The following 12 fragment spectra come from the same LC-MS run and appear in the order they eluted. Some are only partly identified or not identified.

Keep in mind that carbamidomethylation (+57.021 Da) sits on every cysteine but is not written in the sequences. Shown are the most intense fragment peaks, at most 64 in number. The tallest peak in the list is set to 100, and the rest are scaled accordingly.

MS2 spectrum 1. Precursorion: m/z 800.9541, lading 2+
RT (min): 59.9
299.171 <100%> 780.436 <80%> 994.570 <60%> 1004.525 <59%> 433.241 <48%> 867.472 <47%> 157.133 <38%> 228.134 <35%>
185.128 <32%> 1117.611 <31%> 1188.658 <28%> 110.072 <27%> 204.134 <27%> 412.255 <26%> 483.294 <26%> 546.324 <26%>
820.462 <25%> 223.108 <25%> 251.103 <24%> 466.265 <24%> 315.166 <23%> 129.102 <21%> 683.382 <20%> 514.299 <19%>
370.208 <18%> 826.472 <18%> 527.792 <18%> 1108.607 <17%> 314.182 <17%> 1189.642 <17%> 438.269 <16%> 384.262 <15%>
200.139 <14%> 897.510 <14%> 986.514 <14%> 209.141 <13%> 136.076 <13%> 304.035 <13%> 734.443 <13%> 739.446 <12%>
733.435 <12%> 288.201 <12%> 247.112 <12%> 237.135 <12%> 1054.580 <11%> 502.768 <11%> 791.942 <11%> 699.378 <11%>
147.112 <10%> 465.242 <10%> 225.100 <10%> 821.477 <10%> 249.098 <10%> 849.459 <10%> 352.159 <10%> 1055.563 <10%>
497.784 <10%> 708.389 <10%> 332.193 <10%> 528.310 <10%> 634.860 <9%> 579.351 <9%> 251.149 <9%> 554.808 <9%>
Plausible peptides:
- ALNLALHSPHLTQGK isolated at M+1: 99%
Intensity explained: 72% | Source protein: UDP-4-amino-4,6-dideoxy-N-acetyl-beta-L-altrosamine transaminase (pseC, A0AAI8MNW5)
Fragment ions:
  110.072 imm H
  129.102 y1-H2O
  147.112 y1
  157.133 a2
  185.128 b2
  200.139 internal-LN-CO
  204.134 y2
  225.100 internal-HS
  228.134 internal-LN
  251.149 internal-LH
  299.171 b3
  314.182 y3-H2O
  315.166 y3-NH3
  332.193 y3
  384.262 a4
  412.255 b4
  433.241 y4
  466.265 b5-NH3
  483.294 b5
  502.768 y9^2
  527.792 b10^2
  528.310 y5-H2O
  546.324 y5
  579.351 b6-NH3
  634.860 b12^2
  683.382 y6
  699.378 y13-H2O^2
  708.389 y13^2
  733.435 b7
  734.443 b7+i
  780.436 y7
  791.942 precursor-NH3^2
  820.462 b8
  849.459 y8-H2O
  867.472 y8
  986.514 y9-H2O
  1004.525 y9
  1054.580 b10
  1117.611 y10
  1188.658 y11

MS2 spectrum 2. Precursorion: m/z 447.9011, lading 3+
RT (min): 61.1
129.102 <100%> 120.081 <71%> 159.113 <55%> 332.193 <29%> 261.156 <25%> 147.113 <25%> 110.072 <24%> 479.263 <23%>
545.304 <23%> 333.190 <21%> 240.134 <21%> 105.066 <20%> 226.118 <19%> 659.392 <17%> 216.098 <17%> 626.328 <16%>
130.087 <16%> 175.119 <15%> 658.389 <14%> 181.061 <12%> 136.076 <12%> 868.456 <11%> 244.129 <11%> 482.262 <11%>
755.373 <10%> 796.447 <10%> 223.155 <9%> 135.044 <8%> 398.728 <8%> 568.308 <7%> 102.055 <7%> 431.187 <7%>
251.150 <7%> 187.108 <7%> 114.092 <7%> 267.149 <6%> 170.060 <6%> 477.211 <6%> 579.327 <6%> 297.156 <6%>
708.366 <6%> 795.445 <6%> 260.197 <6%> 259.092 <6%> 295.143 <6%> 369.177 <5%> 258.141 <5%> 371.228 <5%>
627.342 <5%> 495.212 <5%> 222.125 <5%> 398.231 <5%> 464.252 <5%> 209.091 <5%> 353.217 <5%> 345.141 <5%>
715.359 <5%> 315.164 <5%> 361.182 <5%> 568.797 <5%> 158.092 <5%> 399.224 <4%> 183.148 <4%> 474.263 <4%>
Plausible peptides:
- SQEKLEFFANK isolated at M+1: 99%
Intensity explained: 49% | Source protein: Shikimate dehydrogenase (NADP(+)) (aroE, A0AAI8QI64)
Fragment ions:
  102.055 imm E
  120.081 imm F
  129.102 y1-H2O
  130.087 y1-NH3
  147.113 y1
  216.098 b2
  240.134 y4^2
  244.129 y2-NH3
  261.156 y2
  315.164 y3-NH3
  332.193 y3
  345.141 b3
  353.217 internal-EKL-H2O
  371.228 internal-EKL
  479.263 y4
  568.308 b5-H2O
  626.328 y5
  715.359 b6
  755.373 y6
  868.456 y7

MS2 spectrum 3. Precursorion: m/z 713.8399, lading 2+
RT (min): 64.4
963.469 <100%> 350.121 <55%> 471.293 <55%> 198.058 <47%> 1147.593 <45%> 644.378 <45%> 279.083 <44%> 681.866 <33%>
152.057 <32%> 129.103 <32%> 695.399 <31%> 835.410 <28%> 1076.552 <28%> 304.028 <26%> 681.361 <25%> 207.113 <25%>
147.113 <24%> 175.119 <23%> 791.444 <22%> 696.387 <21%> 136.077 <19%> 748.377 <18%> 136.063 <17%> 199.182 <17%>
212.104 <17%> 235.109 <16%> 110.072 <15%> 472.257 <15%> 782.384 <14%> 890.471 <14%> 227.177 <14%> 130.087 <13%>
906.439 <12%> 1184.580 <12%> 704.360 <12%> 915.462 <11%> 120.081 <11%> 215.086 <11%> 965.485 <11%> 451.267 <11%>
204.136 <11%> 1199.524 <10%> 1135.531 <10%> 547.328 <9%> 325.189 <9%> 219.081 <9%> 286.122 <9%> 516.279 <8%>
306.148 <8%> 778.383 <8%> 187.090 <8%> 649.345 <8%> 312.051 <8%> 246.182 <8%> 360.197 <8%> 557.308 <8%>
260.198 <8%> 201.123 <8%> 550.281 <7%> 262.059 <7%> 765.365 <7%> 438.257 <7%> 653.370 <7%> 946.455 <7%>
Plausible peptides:
- MM(+15.99)ALGASGVQMGTR isolated at M+1: 75%
- M(+15.99)MALGASGVQMGTR isolated at M+1: 25%
Source protein: 2-nitropropane dioxygenase (npd, A0AAI8ML33)
Fragment ions, taking the likeliest candidate:
  175.119 y1
  215.086 b2-CH4SO
  279.083 b2
  286.122 b3-CH4SO
  350.121 b3
  748.377 y7
  835.410 y8
  906.439 y9
  963.469 y10
  1076.552 y11
  1147.593 y12

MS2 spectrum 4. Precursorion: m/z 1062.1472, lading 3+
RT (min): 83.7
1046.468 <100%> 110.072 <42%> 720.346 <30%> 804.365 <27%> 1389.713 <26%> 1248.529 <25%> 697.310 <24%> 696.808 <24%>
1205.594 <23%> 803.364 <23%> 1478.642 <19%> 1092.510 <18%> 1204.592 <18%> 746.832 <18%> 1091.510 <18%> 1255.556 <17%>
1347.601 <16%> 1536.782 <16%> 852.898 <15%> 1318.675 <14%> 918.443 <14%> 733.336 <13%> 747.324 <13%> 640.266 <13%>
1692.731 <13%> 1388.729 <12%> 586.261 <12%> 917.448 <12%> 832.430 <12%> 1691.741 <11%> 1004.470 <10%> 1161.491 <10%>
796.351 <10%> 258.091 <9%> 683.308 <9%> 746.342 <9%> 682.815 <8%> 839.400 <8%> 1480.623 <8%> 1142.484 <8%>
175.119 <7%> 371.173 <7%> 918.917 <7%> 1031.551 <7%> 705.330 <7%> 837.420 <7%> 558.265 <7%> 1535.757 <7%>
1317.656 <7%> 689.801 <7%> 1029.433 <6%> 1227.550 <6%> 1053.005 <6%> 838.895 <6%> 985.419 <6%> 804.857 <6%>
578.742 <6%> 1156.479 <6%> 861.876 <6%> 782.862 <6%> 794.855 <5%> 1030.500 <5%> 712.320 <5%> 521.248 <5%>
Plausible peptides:
- IPCFGHTGDGNVHVNVMVSDPNDAQSMQR isolated at M+2: 99%
Intensity explained: 51% | Source protein: Glycolate oxidase (glcD, A0AAI8MPB1)
Fragment ions:
  110.072 imm H
  175.119 y1
  258.091 internal-PC
  371.173 b3
  521.248 y4
  578.742 b11^2
  696.808 b13^2
  697.310 b13^2+i
  712.320 b6
  720.346 y6
  746.342 b14^2
  794.855 b15-NH3^2
  803.364 b15^2
  852.898 b16^2
  985.419 b9
  1029.433 y9-NH3
  1046.468 y9
  1156.479 b11
  1161.491 y10
  1227.550 y23-NH3^2
  1248.529 y11
  1255.556 b12
  1347.601 y12
  1478.642 y13
  1691.741 y15
  1692.731 y15+i

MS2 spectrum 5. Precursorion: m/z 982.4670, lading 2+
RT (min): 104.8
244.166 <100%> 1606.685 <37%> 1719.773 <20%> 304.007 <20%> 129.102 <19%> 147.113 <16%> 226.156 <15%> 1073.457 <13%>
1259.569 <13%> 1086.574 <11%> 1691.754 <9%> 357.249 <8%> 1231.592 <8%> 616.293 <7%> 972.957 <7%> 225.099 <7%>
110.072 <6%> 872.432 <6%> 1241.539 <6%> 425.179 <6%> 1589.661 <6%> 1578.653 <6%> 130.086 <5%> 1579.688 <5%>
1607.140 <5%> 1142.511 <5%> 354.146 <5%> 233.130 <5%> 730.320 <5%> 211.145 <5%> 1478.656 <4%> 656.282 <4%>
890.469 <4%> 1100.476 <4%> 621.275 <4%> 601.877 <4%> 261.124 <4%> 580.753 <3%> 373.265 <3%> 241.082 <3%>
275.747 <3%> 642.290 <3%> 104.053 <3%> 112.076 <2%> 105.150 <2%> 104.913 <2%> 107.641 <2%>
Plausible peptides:
- EQNALDRMDSVMSEIPK isolated at M+1: 90%
Intensity explained: 63%
Fragment ions:
  104.053 imm M
  129.102 y1-H2O
  130.086 y1-NH3
  147.113 y1
  211.145 internal-IP
  226.156 y2-H2O
  241.082 b2-NH3
  244.166 y2
  357.249 y3
  425.179 b4-H2O
  580.753 b10^2
  730.320 b13-H2O^2
  890.469 y8
  972.957 precursor-H2O^2
  1259.569 b11
  1589.661 b14-NH3
  1606.685 b14
  1719.773 b15

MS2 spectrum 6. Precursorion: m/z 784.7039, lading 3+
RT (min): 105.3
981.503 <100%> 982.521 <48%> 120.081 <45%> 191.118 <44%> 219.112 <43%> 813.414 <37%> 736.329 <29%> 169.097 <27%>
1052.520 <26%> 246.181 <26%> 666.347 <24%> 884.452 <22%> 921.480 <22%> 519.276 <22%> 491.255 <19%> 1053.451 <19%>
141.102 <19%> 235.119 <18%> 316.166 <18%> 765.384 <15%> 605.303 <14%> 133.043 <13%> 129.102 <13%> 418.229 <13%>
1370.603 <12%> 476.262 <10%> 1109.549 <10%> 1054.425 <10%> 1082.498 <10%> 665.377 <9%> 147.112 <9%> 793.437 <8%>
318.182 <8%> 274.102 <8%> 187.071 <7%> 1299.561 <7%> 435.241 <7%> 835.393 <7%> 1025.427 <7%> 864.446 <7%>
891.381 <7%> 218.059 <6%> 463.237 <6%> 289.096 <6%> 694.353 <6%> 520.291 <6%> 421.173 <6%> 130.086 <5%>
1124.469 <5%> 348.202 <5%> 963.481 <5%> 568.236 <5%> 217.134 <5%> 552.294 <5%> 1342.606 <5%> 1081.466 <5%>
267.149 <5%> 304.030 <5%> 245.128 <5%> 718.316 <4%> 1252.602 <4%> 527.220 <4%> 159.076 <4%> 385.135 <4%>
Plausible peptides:
- AFVPHLQECCGAPAFFTGDVK isolated at M+1: 99%
Intensity explained: 72% | Source protein: Glycolate oxidase iron-sulfur subunit (HCBAA847_0152, A0AAI8QFZ0)
Fragment ions:
  120.081 imm F
  129.102 y1-H2O
  130.086 y1-NH3
  133.043 imm C(cam)
  141.102 internal-AP-CO
  147.112 y1
  159.076 internal-TG
  169.097 internal-AP
  191.118 a2
  218.059 internal-CG
  219.112 b2
  235.119 internal-PH
  246.181 y2
  274.102 internal-TGD
  289.096 internal-CGA
  316.166 internal-PAF
  318.182 b3
  348.202 internal-PHL
  418.229 y4
  421.173 internal-FTGD
  476.262 internal-PHLQ
  491.255 y9^2
  519.276 y5
  552.294 b5
  605.303 internal-PHLQE
  665.377 b6
  666.347 y6
  793.437 b7
  813.414 y7
  884.452 y8
  963.481 y9-H2O
  981.503 y9
  1053.451 b19^2
  1082.498 b9
  1109.549 y11
  1299.561 b11
  1342.606 a12
  1370.603 b12

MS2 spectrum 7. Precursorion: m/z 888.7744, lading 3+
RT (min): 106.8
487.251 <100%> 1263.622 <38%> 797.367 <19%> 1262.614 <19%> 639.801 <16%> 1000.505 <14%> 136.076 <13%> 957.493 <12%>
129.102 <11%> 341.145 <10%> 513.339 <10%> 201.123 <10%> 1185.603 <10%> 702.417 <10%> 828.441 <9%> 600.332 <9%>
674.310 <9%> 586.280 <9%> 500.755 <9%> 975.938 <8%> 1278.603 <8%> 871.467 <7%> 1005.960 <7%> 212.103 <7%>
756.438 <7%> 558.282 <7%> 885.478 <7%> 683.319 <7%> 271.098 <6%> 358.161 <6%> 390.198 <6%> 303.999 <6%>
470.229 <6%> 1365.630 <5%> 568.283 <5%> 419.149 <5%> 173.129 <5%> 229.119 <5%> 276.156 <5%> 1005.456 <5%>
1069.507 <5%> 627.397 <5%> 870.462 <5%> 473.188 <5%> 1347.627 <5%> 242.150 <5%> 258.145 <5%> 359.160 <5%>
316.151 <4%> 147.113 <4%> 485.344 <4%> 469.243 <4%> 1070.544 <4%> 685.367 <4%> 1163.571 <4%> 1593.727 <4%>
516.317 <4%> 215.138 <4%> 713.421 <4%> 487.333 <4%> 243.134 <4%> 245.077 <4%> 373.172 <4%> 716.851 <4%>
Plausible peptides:
- RKTQIEEDYDSIDIEDLIPNEK isolated at M+1: 99%
Intensity explained: 70% | Source protein: DNA gyrase subunit A (gyrA, A0ABN0BA72)
Fragment ions:
  129.102 y1-H2O
  136.076 imm Y
  147.113 y1
  173.129 internal-SI-CO
  201.123 internal-SI
  212.103 internal-PN
  215.138 internal-IE-CO
  229.119 internal-ID
  242.150 internal-QI
  243.134 internal-IE
  245.077 internal-ED
  258.145 y2-H2O
  276.156 y2
  316.151 internal-DSI
  341.145 internal-PNE
  358.161 internal-DIE
  373.172 y3-NH3
  390.198 y3
  469.243 y4-H2O
  470.229 y4-NH3
  473.188 internal-DIED
  487.251 y4
  500.755 b8^2
  600.332 y5
  627.397 b5
  639.801 b10^2
  674.310 b11-H2O^2
  683.319 b11^2
  713.421 y6
  756.438 b6
  797.367 b13^2
  828.441 y7
  885.478 b7
  957.493 y8
  975.938 b16^2
  1000.505 b8
  1163.571 b9
  1185.603 y10
  1278.603 b10
  1347.627 b11-H2O
  1365.630 b11
  1593.727 b13

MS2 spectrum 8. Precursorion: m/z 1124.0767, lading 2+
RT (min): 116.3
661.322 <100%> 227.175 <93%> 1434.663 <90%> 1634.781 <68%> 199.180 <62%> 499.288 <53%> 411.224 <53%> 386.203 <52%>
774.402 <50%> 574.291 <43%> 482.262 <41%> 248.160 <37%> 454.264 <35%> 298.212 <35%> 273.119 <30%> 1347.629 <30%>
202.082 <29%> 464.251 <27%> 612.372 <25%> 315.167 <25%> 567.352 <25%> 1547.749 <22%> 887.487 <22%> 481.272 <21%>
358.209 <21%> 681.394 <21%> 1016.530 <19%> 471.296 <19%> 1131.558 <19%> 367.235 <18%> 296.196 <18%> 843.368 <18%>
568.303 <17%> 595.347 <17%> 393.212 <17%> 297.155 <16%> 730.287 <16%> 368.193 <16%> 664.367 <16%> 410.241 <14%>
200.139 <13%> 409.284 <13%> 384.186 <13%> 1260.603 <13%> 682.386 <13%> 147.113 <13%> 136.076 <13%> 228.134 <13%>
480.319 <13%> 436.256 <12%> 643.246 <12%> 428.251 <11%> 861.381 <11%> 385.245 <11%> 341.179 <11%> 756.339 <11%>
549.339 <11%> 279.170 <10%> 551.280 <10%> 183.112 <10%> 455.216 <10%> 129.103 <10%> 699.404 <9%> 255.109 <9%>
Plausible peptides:
- ILASNISISSEDELLSYYTK isolated at M+1: 99%
Intensity explained: 75% | Source protein: SurA N-terminal domain protein (HCBAA847_0159, A0AAI8MLA8)
Fragment ions:
  129.103 y1-H2O
  136.076 imm Y
  147.113 y1
  199.180 a2
  200.139 internal-NI-CO
  202.082 internal-SN
  227.175 b2
  228.134 internal-NI
  248.160 y2
  255.109 internal-ASN-H2O
  273.119 internal-ASN
  297.155 internal-SNI-H2O
  298.212 b3
  315.167 internal-SNI
  367.235 b4-H2O
  385.245 b4
  386.203 internal-LASN
  393.212 y3-H2O
  411.224 y3
  428.251 internal-NISI
  481.272 b5-H2O
  482.262 b5-NH3
  499.288 b5
  574.291 y4
  595.347 b6-NH3
  612.372 b6
  661.322 y5
  681.394 b7-H2O
  699.404 b7
  774.402 y6
  887.487 y7
  1016.530 y8
  1131.558 y9
  1260.603 y10
  1347.629 y11
  1434.663 y12
  1547.749 y13
  1634.781 y14

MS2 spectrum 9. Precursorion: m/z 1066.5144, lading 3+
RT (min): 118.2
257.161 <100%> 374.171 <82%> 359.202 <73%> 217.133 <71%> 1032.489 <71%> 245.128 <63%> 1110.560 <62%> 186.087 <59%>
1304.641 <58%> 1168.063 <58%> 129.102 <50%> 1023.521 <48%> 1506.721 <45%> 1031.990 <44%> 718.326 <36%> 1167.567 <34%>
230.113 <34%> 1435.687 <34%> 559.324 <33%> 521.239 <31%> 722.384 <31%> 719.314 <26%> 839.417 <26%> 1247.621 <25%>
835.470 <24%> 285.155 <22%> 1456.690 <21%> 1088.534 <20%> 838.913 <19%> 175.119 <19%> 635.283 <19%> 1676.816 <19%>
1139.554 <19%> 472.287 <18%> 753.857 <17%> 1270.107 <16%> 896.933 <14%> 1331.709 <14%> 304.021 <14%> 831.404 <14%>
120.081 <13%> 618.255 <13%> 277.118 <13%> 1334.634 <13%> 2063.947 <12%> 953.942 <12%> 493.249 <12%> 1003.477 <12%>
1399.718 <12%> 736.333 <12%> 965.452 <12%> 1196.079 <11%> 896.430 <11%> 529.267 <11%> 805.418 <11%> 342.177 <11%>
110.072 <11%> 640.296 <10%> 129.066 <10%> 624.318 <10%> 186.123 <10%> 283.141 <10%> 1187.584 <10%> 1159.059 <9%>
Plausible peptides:
- AGGVPFEFN(+0.98)TIGVDDGIAMGHSGMLYSLPSR isolated at M+1: 50%
- AGGVPFEFNTIGVDDGIAMGHSGMLYSLPSR isolated at M+2: 40%
Source protein: Dihydroxy-acid dehydratase (ilvD, A0AAI8QGD6)
Fragment ions, taking the likeliest candidate:
  110.072 imm H
  120.081 imm F
  129.066 b2
  175.119 y1
  186.087 b3
  245.128 y2-NH3
  257.161 a4
  277.118 internal-FE
  285.155 b4
  342.177 y3-NH3
  359.202 y3
  374.171 internal-PFE
  472.287 y4
  521.239 internal-PFEF
  559.324 y5
  624.318 y11^2
  722.384 y6
  753.857 y14^2
  835.470 y7
  838.913 y16^2
  839.417 y16^2+i
  896.430 y17^2
  896.933 y17^2+i
  953.942 y18^2
  1003.477 y19^2
  1023.521 y9
  1031.990 y20^2
  1032.489 y20^2+i
  1088.534 y21^2
  1110.560 y10
  1247.621 y11
  1270.107 y24^2
  1304.641 y12
  1334.634 y25^2
  1435.687 y13
  1456.690 y27^2
  1506.721 y14
  1676.816 y16

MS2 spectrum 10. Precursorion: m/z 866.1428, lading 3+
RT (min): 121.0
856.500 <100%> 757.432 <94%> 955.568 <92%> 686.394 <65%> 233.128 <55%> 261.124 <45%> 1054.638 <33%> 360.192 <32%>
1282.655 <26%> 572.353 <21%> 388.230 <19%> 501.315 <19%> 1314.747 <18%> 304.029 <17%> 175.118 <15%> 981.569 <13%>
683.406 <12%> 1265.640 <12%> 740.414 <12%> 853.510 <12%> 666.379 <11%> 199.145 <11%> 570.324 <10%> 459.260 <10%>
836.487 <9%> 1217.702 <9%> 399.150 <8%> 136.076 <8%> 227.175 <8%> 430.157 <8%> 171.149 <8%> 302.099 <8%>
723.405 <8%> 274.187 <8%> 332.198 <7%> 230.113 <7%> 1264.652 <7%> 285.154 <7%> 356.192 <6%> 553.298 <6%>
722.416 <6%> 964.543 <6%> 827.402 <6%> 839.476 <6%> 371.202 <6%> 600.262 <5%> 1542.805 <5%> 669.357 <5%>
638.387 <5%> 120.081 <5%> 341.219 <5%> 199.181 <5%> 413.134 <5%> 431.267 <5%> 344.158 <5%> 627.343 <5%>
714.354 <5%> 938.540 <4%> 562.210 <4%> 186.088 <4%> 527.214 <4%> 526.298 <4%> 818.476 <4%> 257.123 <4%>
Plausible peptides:
- LLTQNLGLQN(+0.98)GEPYVVVANALNVR: 90%
Intensity explained: 89% | Source protein: SH3 domain protein (HCBAA847_2249, A0AAI8QI53)
Fragment ions:
  136.076 imm Y
  171.149 internal-VV-CO
  175.118 y1
  186.088 internal-AN
  199.145 internal-VV
  199.181 a2
  227.175 b2
  230.113 internal-TQ
  233.128 internal-PY-CO
  257.123 internal-ANA
  261.124 internal-PY
  274.187 y2
  285.154 internal-NLG
  302.099 internal-N(+0.98)GE
  344.158 internal-TQN
  356.192 internal-QNL
  360.192 internal-PYV
  371.202 y3-NH3
  388.230 y3
  399.150 internal-N(+0.98)GEP
  430.157 internal-QN(+0.98)GE
  459.260 internal-PYVV
  501.315 y4
  553.298 b5-NH3
  570.324 b5
  572.353 y5
  666.379 b6-NH3
  683.406 b6
  686.394 y6
  723.405 b7-NH3
  757.432 y7
  836.487 b8-NH3
  839.476 y8-NH3
  853.510 b8
  856.500 y8
  938.540 y9-NH3
  955.568 y9
  964.543 b9-NH3
  981.569 b9
  1054.638 y10
  1217.702 y11
  1264.652 b12-H2O
  1265.640 b12-NH3
  1282.655 b12
  1314.747 y12

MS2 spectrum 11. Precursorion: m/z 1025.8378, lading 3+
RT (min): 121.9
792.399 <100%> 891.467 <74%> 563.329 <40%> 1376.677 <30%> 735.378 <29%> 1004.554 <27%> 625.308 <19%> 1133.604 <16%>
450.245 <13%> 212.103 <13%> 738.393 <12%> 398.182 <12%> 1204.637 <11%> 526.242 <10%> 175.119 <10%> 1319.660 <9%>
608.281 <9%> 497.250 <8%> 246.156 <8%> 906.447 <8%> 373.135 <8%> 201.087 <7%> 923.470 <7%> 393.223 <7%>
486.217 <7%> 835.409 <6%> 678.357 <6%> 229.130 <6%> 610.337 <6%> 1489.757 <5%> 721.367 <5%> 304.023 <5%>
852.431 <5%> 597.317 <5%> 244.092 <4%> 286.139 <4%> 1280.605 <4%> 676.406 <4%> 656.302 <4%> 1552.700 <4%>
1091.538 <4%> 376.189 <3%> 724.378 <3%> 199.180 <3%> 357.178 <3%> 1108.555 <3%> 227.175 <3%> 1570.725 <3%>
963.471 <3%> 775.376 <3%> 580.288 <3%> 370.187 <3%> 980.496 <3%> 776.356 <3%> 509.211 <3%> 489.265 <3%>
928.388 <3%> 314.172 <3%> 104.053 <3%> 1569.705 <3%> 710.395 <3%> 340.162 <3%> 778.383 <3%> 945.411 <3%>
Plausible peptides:
- GAPNWVLNAGQGDM(+15.99)SAIGDAEIVGGDLGFAR isolated at M+1: 90%
Intensity explained: 91%
Fragment ions:
  104.053 imm M
  175.119 y1
  201.087 internal-AE
  212.103 internal-PN
  229.130 y2-NH3
  244.092 internal-GDA
  246.156 y2
  286.139 internal-IGD
  314.172 internal-AEI
  340.162 b4
  357.178 internal-AIGD
  373.135 internal-GDAE
  393.223 y3
  398.182 internal-PNW
  450.245 y4
  497.250 internal-PNWV
  509.211 b5-NH3
  526.242 b5
  563.329 y5
  597.317 a6
  608.281 b6-NH3
  610.337 internal-PNWVL
  625.308 b6
  678.357 y6
  710.395 a7
  721.367 b7-NH3
  724.378 internal-PNWVLN
  735.378 y7
  738.393 b7
  775.376 y8-NH3
  792.399 y8
  835.409 b8-NH3
  852.431 b8
  891.467 y9
  906.447 b9-NH3
  923.470 b9
  963.471 b10-NH3
  980.496 b10
  1004.554 y10
  1091.538 b11-NH3
  1108.555 b11
  1133.604 y11
  1204.637 y12
  1280.605 b13
  1319.660 y13
  1376.677 y14
  1489.757 y15

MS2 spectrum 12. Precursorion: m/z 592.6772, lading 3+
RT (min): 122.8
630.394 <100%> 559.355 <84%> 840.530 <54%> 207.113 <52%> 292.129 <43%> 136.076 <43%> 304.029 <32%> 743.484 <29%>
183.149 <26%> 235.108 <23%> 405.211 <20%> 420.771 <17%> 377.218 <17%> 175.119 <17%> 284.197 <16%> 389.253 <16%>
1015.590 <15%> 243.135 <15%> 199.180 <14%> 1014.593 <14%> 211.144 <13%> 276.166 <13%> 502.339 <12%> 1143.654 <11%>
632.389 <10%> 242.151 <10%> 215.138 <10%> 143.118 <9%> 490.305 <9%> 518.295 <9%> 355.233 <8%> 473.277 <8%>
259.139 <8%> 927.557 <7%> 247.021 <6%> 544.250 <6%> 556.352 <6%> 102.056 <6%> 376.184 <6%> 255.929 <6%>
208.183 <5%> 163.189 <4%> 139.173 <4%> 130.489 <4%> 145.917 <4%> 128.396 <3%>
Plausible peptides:
- AYGLILESSPLAGLLTR isolated at M+2: 99%
Intensity explained: 85% | Source protein: Thiol peroxidase (tpx, A0AAI8MN53)
Fragment ions:
  102.056 imm E
  136.076 imm Y
  175.119 y1
  183.149 internal-PL-CO
  207.113 a2
  211.144 internal-PL
  215.138 internal-LT
  235.108 b2
  242.151 internal-LAG
  243.135 internal-LE
  259.139 y2-NH3
  276.166 y2
  284.197 internal-GLI
  292.129 b3
  355.233 internal-LAGL
  377.218 a4
  389.253 y3
  405.211 b4
  420.771 y8^2
  490.305 a5
  502.339 y4
  518.295 b5
  559.355 y5
  630.394 y6
  743.484 y7
  840.530 y8
  927.557 y9
  1014.593 y10
  1015.590 y10+i
  1143.654 y11

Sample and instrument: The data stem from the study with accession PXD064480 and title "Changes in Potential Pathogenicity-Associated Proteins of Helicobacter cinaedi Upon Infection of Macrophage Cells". organism=Helicobacter cinaedi CCUG 18818 = ATCC BAA-847. Bacterial cells lysed in SDS/urea, reduced with DTT, alkylated with iodoacetamide, trypsin digested, StageTip desalted; nanoLC on 50 cm C18 column, Q Exactive HF-X DDA top-15 HCD; Mascot and X! Tandem search. Recorded for this sample: strain: ATCC BAA-847. Digest: trypsin.